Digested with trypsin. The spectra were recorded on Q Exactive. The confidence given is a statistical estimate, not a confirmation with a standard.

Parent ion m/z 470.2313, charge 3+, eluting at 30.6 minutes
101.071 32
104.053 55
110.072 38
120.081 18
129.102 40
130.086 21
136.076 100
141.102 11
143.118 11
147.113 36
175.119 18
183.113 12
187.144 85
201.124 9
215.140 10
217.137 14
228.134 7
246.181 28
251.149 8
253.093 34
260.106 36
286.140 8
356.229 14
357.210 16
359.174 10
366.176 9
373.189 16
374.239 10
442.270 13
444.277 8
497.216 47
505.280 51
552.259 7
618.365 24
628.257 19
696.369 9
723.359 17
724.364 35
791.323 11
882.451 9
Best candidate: MIHDMYLMQVK
Probability: 0.99
Mods: none
Theoretical neutral mass: 1407.6713 Da
Matched intensity: 71%
Backbone bonds with an ion: 7 of 10
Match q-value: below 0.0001
Neutral mass: 1407.672 Da
Residues the ladder does not order: M1-D4
Fragment ions:
101.071 32 imm Q
104.053 55 imm M
110.072 38 imm H
120.081 18 ?
129.102 40 y1-H2O+
130.086 21 y1-NH3+
136.076 100 imm Y
141.102 11 ?
143.118 11 ?
147.113 36 y1+
175.119 18 ?
183.113 12 ?
187.144 85 ?
201.124 9 ?
215.140 10 ?
217.137 14 a2+
228.134 7 int(QV)
246.181 28 y2+
251.149 8 int(IH)
253.093 34 int(HD)
260.106 36 int(MQ)
286.140 8 ?
356.229 14 y3-H2O+
357.210 16 y3-NH3+
359.174 10 int(MQV)
366.176 9 int(IHD)
373.189 16 int(LMQ)
374.239 10 y3+
442.270 13 ?
444.277 8 ?
497.216 47 b4+
505.280 51 y4+
552.259 7 ?
618.365 24 y5+
628.257 19 b5+
696.369 9 ?
723.359 17 ?
724.364 35 ?
791.323 11 b6+
882.451 9 ?